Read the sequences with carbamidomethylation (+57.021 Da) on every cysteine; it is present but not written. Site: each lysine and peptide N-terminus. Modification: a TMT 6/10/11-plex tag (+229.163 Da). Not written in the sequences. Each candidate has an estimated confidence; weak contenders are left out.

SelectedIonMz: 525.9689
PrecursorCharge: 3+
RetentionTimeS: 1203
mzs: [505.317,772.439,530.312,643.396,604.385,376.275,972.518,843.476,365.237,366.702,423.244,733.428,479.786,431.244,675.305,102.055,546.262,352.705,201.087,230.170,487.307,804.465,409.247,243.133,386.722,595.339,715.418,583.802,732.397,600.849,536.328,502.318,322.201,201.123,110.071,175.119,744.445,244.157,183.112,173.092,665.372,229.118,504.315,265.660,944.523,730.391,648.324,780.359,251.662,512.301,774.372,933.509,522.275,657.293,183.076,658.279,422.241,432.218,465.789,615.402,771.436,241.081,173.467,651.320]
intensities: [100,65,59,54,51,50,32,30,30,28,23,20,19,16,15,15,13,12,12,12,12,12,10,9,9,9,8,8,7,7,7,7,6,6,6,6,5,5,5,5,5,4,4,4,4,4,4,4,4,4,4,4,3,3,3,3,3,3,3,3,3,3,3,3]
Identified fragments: 102.06 is immonium E, 173.09 is int EA-CO, 183.08 is int EA-H2O, 201.09 is int EA, 201.12 is int EV-CO, 229.12 is int EV, 230.17 is cleaved tag, 243.13 is int LE, 244.16 is y2-H2O++, 376.28 is y1+, 431.24 is b2+, 487.31 is y2-H2O+, 502.32 is a3+, 505.32 is y2+, 512.30 is b3-H2O+, 530.31 is b3+, 604.39 is y3+, 615.40 is a4+, 643.40 is b4+, 715.42 is y4-H2O+, 733.43 is y4+, 744.45 is a5+, 772.44 is b5+, 804.47 is y5+, 843.48 is b6+, 933.51 is y6+, 944.52 is a7+, 972.52 is b7+
Top candidate: NSVLEAEVEK (99%)
Share of listed intensity explained: 68%
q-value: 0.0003
Protein's organism: Chaetomium thermophilum
Neutral mass: 1574.885 Da
Order taken from the database: N1-S2

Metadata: The sample analysed here came from Thermochaetoides thermophila. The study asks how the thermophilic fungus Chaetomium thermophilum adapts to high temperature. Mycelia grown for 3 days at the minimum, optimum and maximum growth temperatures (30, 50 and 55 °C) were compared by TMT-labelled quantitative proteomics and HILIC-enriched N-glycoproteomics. The enzyme used for digestion was trypsin. The spectra come from Q Exactive Plus, and fragmentation was by HCD.